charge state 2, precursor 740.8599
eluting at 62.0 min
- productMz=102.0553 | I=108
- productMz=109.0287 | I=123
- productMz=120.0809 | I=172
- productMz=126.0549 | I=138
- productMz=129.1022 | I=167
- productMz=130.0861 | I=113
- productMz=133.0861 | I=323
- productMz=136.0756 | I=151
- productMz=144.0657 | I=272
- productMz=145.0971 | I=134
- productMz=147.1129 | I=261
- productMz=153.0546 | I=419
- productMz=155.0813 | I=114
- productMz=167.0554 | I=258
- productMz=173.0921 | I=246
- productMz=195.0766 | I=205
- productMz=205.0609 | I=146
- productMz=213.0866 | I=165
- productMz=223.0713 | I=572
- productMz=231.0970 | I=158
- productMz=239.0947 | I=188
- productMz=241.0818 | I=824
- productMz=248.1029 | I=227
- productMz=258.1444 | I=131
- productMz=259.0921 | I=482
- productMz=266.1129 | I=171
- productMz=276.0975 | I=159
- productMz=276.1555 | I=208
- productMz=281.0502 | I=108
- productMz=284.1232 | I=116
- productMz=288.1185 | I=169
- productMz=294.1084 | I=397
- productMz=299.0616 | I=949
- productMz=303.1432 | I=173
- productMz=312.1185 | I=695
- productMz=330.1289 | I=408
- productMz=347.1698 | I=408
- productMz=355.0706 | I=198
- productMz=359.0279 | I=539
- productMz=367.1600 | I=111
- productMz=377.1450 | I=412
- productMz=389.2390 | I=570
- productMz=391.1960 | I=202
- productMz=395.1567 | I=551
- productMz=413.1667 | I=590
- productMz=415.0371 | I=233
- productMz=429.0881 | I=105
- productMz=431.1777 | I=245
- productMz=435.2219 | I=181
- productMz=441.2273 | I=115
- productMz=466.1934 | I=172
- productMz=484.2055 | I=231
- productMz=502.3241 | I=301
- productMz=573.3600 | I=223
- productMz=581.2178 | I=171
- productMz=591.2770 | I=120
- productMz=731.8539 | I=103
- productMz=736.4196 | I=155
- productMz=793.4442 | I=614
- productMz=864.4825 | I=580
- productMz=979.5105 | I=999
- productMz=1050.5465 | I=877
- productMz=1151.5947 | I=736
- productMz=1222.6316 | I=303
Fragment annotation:
147.1129	y1
276.1555	y2
389.2390	y3
502.3241	y4
573.3600	y5
736.4196	y6
793.4442	y7
864.4825	y8
979.5105	y9
1050.5465	y10
1151.5947	y11
1222.6316	y12
259.0921	b2
330.1289	b3
431.1777	b4
129.1022	y1-H2O
130.0861	y1-NH3
258.1444	y2-H2O
241.0818	b2-H2O
312.1185	b3-H2O
413.1667	b4-H2O
484.2055	b5-H2O
144.0657	a1
231.0970	a2
731.8539	p-H2O^2
145.0971	AT-CO internal
155.0813	AT-H2O internal
173.0921	AT internal
288.1185	TAD internal
102.0553	imm(E)
136.0756	imm(Y)
Peptide: [Acetyl]-ESATADAGYAILEK
Confidence in the match: very strong
Chemical formula: C64H101N15O25; Calculated monoisotopic mass: 1479.7093 Da; Backbone bonds with an ion: 12 of 13; Protein: RNA-binding protein 10 (RBM10, P98175); Neutral mass: 1479.705 Da; Residues the ladder does not order: E1-S2

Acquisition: The biological material was derived from Homo sapiens. SILAC-labelled A549 cells stimulated with TNF-alpha; tryptic digests enriched for phosphopeptides (TiO2) or diGly peptides (anti-K-GG, SCX fractions); FLAG-TNF receptor complex pull-downs separated by SDS-PAGE with in-gel digestion; LC-MS/MS on Q Exactive. Protease: trypsin. Fragmentation method: HCD.